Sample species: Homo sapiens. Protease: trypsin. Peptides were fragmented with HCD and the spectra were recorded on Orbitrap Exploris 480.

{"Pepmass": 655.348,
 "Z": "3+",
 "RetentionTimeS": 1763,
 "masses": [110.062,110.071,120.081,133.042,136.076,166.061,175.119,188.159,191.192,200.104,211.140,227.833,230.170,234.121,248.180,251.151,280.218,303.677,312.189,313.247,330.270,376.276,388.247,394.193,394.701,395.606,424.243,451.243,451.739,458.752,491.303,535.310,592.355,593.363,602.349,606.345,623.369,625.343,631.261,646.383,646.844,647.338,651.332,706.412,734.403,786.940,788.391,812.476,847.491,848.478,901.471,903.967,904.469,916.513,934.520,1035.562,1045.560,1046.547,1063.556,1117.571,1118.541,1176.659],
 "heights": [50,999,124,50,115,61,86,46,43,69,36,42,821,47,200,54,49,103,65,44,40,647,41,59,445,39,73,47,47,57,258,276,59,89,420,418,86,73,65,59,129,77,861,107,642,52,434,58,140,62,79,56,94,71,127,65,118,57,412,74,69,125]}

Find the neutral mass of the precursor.
1963.022 Da, from (m/z − 1.00728) × 3.

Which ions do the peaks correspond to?
376.276 y1 +K[+229.1629]
491.303 y2 +D
651.332 y3 +C[+57.0215]
788.391 y4 +H
394.701 y4^2
901.471 y5 +L
451.243 y5^2
535.310 b3 +[+229.1629]-GTF
606.345 b4 +A
734.403 b5 +Q
847.491 b6 +L
934.520 b7 +S
1063.556 b8 +E
1176.659 b9 +L
916.513 b7-18
1045.560 b8-18
1046.547 b8-17
706.412 a5
1035.562 a8
200.104 internal AQ
251.151 internal LH
110.071 Imm-H
120.081 Imm-F
133.042 Imm-C(cam)
230.170 tag ion

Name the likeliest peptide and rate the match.
[+229.1629]-GTFAQLSELHC[+57.0215]DK[+229.1629] - 0.99

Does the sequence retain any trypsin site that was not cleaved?
Count: 0.